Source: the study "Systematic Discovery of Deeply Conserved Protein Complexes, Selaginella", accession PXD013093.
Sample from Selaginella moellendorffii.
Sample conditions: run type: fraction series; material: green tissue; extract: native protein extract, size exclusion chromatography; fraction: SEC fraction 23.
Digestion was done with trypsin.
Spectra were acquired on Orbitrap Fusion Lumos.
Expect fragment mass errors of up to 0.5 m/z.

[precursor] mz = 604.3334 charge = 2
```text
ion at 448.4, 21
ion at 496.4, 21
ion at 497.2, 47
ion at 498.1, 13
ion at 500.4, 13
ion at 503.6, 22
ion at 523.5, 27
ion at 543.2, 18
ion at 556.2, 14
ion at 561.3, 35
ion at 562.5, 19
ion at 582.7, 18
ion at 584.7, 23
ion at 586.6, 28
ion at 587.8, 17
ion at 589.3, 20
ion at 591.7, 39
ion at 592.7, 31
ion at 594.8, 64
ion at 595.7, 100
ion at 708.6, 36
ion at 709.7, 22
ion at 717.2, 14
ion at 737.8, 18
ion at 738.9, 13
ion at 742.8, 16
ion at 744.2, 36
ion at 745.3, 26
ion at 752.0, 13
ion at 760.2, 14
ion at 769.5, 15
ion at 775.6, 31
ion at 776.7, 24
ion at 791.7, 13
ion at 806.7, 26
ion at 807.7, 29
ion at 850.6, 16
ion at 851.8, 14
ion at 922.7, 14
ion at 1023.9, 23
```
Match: SPTDVFLSITK, probability 99%
PTMs: none | Elemental formula: C55H90N12O18 | Theoretical neutral mass: 1206.6496 Da | Precursor error: +2.2 ppm | Intensity explained: 27% | Bond coverage: 5 of 10 | Protein's organism: Selaginella moellendorffii | Neutral mass: 1206.652 Da
Fragment matches: {"prec-H2O²⁺": 595.7, "y6": 708.6, "y5 or y10²⁺": 561.3, "y7": 807.7, "y9": 1023.9, "y4": 448.4, "y8": 922.7, "b5": 500.4}